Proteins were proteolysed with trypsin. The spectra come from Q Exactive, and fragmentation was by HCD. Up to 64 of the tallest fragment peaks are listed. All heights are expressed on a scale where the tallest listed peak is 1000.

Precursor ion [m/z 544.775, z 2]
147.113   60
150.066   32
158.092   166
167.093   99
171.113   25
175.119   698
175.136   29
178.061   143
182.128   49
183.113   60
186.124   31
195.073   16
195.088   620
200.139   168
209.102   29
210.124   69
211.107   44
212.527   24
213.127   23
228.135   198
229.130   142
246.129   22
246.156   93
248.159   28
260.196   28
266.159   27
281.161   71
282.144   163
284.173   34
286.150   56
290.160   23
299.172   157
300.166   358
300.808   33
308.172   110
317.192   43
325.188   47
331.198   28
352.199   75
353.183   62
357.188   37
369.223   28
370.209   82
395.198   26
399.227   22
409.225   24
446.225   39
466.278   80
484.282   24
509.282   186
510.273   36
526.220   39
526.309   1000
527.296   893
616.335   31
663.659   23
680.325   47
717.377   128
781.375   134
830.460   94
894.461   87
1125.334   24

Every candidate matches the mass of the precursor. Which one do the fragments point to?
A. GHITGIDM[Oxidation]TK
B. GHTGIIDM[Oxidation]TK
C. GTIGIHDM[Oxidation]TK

Choose A, GHITGIDM[Oxidation]TK.

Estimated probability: 99%
Peak assignments:
147.11,y1
167.09,a2
195.09,b2
248.16,y2
281.16,b6-H2O++
290.16,b6++
308.17,b3
331.20,y3-CH4SO
395.20,y3
409.23,b4
446.23,y4-CH4SO
680.33,y6
717.38,y7-CH4SO
781.38,y7
830.46,y8-CH4SO
894.46,y8